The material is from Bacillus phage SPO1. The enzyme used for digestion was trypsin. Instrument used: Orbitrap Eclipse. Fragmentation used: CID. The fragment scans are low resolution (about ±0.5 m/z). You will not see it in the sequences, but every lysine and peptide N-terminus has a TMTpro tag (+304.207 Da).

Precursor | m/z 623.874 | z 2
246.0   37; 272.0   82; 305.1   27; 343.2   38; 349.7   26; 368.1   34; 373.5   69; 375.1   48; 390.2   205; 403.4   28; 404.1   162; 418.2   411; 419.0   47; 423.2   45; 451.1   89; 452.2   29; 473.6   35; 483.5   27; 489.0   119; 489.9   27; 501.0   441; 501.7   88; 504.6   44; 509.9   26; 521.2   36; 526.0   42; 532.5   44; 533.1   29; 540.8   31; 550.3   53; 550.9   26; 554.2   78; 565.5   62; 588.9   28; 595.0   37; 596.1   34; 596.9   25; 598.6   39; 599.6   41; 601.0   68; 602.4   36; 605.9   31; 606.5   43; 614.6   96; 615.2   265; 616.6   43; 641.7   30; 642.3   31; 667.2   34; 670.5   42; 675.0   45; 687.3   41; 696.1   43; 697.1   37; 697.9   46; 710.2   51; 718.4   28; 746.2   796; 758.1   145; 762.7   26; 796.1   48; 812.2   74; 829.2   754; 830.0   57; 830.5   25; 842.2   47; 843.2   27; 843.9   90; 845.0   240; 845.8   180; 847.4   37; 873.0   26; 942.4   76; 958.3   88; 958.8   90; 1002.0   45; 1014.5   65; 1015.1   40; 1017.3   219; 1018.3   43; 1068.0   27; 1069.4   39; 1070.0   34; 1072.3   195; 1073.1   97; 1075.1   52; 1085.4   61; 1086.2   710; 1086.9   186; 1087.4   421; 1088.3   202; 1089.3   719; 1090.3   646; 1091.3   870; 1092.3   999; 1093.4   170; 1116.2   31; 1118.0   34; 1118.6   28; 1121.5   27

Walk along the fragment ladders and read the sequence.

Converting the precursor at m/z 623.874 (2+) to neutral mass gives 1245.733 Da.

From a start of water plus a proton (19.018), the y ions read from the C-terminal end:
y(n) 501.0: +482.0 = an unread stretch
y(n) 758.1: +257.1 = a mass that would fit A + W, or E + Q, or R + T
y(n) 829.2: +71.1 = A
From: last y ion; to: whole peptide (MH+); difference: 417.5 = L/I with the terminal +304.21

The b ions, taken from the N-terminus, build up from a proton (1.007):
b1 418.2: +417.2 = L/I with the terminal +304.21
b2 489.0: +70.8 = A
b4 746.2: +257.2 = a mass that would fit A + W, or E + Q, or R + T
b5 845.0: +98.8 = V
b6 958.3: +113.3 = L/I
b7 1072.3: +114.0 = N
Remaining mass between the last b ion and MH+ - H2O: 156.4 = R

What the steps support is LA{257.2}VLNR; they leave the rest open. Leu and Ile weigh the same, so both are written L.

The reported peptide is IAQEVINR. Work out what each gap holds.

The gap of 257.2 is QE, calculated 257.101.
Its calculated mass is 1245.737 Da, and the precursor gives 1245.733.

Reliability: 0.90
Peak annotations: 501.0 = y4 | 758.1 = y6 | 829.2 = y7 | 418.2 = b1 | 489.0 = b2 | 746.2 = b4 | 845.0 = b5 | 958.3 = b6 | 1072.3 = b7 | 272.0 = y2-NH3 | 812.2 = y7-NH3 | 390.2 = a1 | 614.6 = p-H2O 2+ | 489.9 = b2 M+1 | 830.0 = y7 M+1